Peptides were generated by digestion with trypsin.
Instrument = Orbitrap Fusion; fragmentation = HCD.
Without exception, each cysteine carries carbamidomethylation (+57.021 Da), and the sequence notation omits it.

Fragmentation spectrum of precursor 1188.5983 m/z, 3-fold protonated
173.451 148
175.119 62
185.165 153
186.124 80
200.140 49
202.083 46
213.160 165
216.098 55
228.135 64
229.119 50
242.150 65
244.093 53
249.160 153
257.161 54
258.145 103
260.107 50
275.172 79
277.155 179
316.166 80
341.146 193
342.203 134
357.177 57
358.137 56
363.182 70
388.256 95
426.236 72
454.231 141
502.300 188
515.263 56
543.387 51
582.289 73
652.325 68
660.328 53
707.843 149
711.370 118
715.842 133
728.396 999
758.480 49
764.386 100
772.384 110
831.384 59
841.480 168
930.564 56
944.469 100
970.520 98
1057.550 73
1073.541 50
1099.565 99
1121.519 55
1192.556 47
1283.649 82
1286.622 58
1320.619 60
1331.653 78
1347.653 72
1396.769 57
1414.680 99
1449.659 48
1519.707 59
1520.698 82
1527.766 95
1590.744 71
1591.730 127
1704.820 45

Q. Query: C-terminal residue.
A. That is lysine (K).

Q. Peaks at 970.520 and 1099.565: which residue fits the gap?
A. The spacing comes out at 129.045. That corresponds to glutamate (E), residue mass 129.043.

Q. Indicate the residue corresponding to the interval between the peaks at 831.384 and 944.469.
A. A residue mass of 113.084, that of leucine or isoleucine (L/I), matches the observed gap of 113.085.

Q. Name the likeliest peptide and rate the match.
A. YLAMTNHILNDQLYLVSNITM[Oxidation]EELPENLQK (prob. 0.99)

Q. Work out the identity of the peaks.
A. int. LV-CO = 185.165 | int. LN-CO = 200.140 | int. SN = 202.083 | int. LV = 213.160 | int. TN = 216.098 | int. LN = 228.135 | int. QL = 242.150 | int. DQ = 244.093 | a2 = 249.160 | y2-H2O = 257.161 | y2-NH3 = 258.145 | y2 = 275.172 | b2 = 277.155 | int. PEN = 341.146 | int. DQL = 357.177 | int. NDQ = 358.137 | y3 = 388.256 | int. LPEN = 454.231 | y4 = 502.300 | int. PENLQ = 582.289 | b12(2+) = 707.843 | y6-NH3 = 711.370 | y6 = 728.396 | b13(2+) = 764.386 | b7 = 831.384 | y7 = 841.480 | b8 = 944.469 | y8 = 970.520 | b9 = 1057.550 | y9 = 1099.565 | y11-CH4SO = 1283.649 | b11 = 1286.622 | y11 = 1347.653 | b12 = 1414.680 | b13 = 1527.766

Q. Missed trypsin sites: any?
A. There are none.